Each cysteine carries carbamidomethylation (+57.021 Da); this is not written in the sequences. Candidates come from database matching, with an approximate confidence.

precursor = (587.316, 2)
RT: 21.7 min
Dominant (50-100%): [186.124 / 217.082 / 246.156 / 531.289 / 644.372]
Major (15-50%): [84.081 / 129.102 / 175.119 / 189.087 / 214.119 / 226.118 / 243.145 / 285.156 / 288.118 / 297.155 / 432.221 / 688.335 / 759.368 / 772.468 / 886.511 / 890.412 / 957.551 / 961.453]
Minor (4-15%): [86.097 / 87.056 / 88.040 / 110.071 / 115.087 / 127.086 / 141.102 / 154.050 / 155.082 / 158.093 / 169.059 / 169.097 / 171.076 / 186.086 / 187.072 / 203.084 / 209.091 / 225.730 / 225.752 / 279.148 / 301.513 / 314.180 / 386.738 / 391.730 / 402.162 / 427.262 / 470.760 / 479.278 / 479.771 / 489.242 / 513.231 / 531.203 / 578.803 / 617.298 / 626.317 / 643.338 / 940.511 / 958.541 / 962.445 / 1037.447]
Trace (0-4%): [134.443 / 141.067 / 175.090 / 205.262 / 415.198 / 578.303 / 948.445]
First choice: SEANKIVGEAR
Estimated confidence: 99%
Monoisotopic mass: 1172.6149 Da; Bond coverage: 8 of 10; From protein: Cell wall synthesis protein Wag31 (OGH68_09060, A0ABY6I4E7); Organism: Streptomyces peucetius; Neutral mass: 1172.617 Da; Stretches of unproven order: S1-E2, G8-E9
Annotation: 175.119 y1 +R | 246.156 y2 +A | 432.221 y4 +GE | 531.289 y5 +V | 644.372 y6 +I | 772.468 y7 +K | 386.738 y7++ | 886.511 y8 +N | 957.551 y9 +A | 479.278 y9++ | 217.082 b2 +SE | 288.118 b3 +A | 402.162 b4 +N | 643.338 b6 +KI | 158.093 y1-NH3 | 415.198 y4-NH3 | 314.180 y6-NH3++ | 470.760 y9-NH3++ | 513.231 b5-NH3 | 626.317 b6-NH3 | 189.087 a2 | 578.803 parent-NH3++ | 169.059 int GE-H2O | 186.086 int AN | 187.072 int GE | 243.145 int NK | 84.081 imm. K-NH3 | 86.097 imm. L/I | 87.056 imm. N
Likely also present: NVAMAAQNEAR, charge 2, m/z 587.79; its peaks: 214.119 b2 | 285.156 b3 | 489.242 y4 | 617.298 y5 | 688.335 y6 | 890.412 y8 | 961.453 y9

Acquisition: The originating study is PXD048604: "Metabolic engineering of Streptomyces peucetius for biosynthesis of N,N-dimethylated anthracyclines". The specimen is from Streptomyces peucetius subsp. caesius. The digest was prepared with trypsin. Instrument: Q Exactive HF, HCD.